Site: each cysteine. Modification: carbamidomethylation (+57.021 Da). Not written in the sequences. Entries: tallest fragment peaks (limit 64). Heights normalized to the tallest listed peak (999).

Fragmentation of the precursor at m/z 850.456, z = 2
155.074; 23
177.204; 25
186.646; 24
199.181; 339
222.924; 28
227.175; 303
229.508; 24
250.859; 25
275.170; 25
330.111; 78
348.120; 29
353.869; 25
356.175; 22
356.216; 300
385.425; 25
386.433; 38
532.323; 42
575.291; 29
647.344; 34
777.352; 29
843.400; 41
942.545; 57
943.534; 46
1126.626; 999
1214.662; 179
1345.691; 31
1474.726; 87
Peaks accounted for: 532.323 (y4), 647.344 (y5), 942.545 (y8), 1126.626 (y10), 227.175 (b2), 356.216 (b3), 199.181 (a2), 330.111 (int(EMS-H2O)), 348.120 (int(EMS))
Top candidate: LIEMSPSPVVDQKTR
Match confidence: probable
Alternative assignments: none found
PTMs: none; Intensity explained: 75%; Species: Nitrososphaera viennensis; Observed mass: 1698.897 Da

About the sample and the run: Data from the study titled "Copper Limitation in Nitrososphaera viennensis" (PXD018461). The sample is from Nitrososphaera viennensis EN76. The protease used was trypsin. For these measurements the instrument was Q Exactive Plus. Charge deconvolution was applied to those fragments whose charge was readable.